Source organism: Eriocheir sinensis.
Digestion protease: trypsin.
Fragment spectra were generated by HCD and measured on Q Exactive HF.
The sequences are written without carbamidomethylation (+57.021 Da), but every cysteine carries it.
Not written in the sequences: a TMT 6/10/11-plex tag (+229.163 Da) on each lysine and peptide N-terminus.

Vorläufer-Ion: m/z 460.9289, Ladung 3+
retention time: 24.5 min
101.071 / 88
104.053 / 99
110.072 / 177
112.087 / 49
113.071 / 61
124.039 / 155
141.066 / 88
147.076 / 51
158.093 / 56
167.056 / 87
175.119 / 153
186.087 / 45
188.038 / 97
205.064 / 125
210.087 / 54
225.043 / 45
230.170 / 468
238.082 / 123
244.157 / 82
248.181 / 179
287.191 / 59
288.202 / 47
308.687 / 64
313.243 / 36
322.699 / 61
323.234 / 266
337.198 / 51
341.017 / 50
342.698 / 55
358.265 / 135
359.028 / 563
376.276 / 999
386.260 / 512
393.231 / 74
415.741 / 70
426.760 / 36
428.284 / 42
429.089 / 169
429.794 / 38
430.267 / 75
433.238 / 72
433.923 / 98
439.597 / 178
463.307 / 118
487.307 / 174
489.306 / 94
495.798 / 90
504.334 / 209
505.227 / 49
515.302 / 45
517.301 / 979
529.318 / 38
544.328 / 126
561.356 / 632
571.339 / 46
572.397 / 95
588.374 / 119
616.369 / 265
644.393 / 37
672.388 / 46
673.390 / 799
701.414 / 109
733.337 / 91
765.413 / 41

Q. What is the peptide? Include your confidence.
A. GVMVGM[Oxidation]GQK
Confidence: 99%
Runners-up: none in contention

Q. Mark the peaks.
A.
- 376.276: y1+
- 504.334: y2+
- 561.356: y3+
- 765.413: y5+
- 287.191: b1+
- 386.260: b2+
- 517.301: b3+
- 616.369: b4+
- 673.390: b5+
- 487.307: y2-NH3+
- 244.157: y2-NH3++
- 544.328: y3-NH3+
- 644.393: y4-CH4SO+
- 701.414: y5-CH4SO+
- 358.265: a2+
- 489.306: a3+
- 588.374: a4+
- 439.597: prec-CH4SO+++
- 158.093: int. GQ-CO
- 186.087: int. GQ
- 205.064: int. GM[Oxidation]
- 101.071: immonium Q
- 104.053: immonium M
- 230.170: cleaved tag